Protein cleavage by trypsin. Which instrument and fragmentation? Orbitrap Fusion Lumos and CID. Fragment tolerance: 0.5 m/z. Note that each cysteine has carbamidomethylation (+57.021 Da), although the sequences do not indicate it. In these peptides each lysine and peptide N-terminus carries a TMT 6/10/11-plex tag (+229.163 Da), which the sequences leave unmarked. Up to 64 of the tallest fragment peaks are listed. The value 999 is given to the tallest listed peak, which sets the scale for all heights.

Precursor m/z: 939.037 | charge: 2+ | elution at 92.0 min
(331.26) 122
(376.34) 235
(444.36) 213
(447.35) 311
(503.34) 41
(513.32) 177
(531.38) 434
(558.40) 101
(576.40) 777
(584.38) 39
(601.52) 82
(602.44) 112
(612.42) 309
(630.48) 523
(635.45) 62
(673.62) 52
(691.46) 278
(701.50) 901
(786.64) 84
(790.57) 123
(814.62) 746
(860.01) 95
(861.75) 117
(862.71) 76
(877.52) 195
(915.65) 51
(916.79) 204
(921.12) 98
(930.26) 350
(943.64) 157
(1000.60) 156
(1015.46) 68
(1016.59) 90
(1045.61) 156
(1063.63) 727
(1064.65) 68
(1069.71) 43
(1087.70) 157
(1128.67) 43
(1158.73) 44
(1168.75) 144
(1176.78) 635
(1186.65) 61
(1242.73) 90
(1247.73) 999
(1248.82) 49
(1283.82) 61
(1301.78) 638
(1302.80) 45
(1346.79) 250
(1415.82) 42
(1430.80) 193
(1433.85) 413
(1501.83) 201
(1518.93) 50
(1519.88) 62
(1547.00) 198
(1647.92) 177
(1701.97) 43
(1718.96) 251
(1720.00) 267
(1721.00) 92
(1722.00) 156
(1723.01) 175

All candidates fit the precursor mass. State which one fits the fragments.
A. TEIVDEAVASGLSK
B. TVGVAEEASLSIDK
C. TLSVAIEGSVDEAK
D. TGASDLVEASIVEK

(C)
The matched b and y ions number 7 for A, 8 for B, 26 for C and 4 for D.

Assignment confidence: almost certain
Fragment annotation: 331.26: b1 | 376.34: y1 | 444.36: b2 | 447.35: y2 | 503.34: a3 | 513.32: b3-18 | 531.38: b3 | 558.40: y3-18 | 576.40: y3 | 602.44: a4 | 612.42: b4-18 | 630.48: b4 | 691.46: y4 | 701.50: b5 | 786.64: a6 | 790.57: y5 | 814.62: b6 | 877.52: y6 | 915.65: a7 | 930.26: precursor-18^2 | 943.64: b7 | 1000.60: b8 | 1045.61: y8-18 | 1063.63: y8 | 1064.65: y8 13C | 1069.71: b9-18 | 1087.70: b9 | 1168.75: b10-18 | 1176.78: y9 | 1186.65: b10 | 1247.73: y10 | 1248.82: y10 13C | 1283.82: b11-18 | 1301.78: b11 | 1302.80: b11 13C | 1346.79: y11 | 1415.82: y12-18 | 1430.80: b12 | 1433.85: y12 | 1501.83: b13 | 1547.00: y13